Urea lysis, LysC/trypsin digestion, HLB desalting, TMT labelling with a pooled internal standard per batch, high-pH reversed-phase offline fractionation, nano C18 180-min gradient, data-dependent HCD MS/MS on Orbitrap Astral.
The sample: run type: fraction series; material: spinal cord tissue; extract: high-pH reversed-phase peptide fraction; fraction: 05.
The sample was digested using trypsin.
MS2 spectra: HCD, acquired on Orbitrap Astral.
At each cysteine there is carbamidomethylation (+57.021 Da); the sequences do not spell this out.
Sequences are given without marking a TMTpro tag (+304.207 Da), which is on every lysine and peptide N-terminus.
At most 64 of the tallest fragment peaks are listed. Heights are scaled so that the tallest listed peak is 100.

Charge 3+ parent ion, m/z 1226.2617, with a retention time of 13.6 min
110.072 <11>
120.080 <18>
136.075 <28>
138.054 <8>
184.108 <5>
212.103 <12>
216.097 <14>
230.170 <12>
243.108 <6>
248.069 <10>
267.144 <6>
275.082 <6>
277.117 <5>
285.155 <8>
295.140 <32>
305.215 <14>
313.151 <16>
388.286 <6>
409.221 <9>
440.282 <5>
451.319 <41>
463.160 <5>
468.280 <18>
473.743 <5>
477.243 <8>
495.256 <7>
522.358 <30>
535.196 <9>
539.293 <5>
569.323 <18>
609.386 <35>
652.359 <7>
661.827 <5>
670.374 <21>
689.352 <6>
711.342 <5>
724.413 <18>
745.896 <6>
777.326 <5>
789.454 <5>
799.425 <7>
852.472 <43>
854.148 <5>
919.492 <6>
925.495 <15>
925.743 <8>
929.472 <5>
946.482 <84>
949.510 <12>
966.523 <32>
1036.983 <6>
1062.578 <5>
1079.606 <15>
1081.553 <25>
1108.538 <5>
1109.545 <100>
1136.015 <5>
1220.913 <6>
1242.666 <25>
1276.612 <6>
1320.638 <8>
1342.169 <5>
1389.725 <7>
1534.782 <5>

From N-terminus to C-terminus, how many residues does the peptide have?
27 residues.

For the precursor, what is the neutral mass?
With 1.00728 as the proton mass, (m/z − 1.00728) × 3 = 3675.763 Da.

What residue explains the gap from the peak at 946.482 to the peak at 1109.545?
Peak-to-peak difference 163.063; matches tyrosine (Y), residue mass 163.063.

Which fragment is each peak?
451.319 = y1 +K; 522.358 = y2 +A; 609.386 = y3 +S; 724.413 = y4 +D; 852.472 = y6 +GA; 966.523 = y7 +N; 1079.606 = y8 +L; 1242.666 = y9 +Y; 1389.725 = y10 +F; 468.280 = b1 +Y; 569.323 = b2 +T; 670.374 = b3 +T; 946.482 = b5 +FE; 1109.545 = b6 +Y; 1320.638 = b8 +PN; 1534.782 = b10 +TI; 1062.578 = y8-NH3; 652.359 = b3-H2O; 799.425 = b4-H2O; 440.282 = a1; 1081.553 = a6; 184.108 = internal PN-CO; 212.103 = internal PN; 216.097 = internal NT; 243.108 = internal NGA; 248.069 = internal SC; 275.082 = internal CN; 277.117 = internal FE; 285.155 = internal LNG; 295.140 = internal PNT-H2O; 313.151 = internal PNT; 463.160 = internal SCNT; 120.080 = immonium F; 136.075 = immonium Y; 305.215 = cleaved tag

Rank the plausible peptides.
YTTFEYPNTISFSCNTGFYLNGADSAK
Posterior probability: 99%
Next best: -

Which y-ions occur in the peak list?
y1, y2, y3, y4, y6, y7, y8, y9 and y10.

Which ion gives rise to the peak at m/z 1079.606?
Peak at m/z 1079.606, assigned y8: the last 8 residues (LNGADSAK), charge 1+.

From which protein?
Beta-2-glycoprotein 1 (APOH, P02749), residues 97 to 123.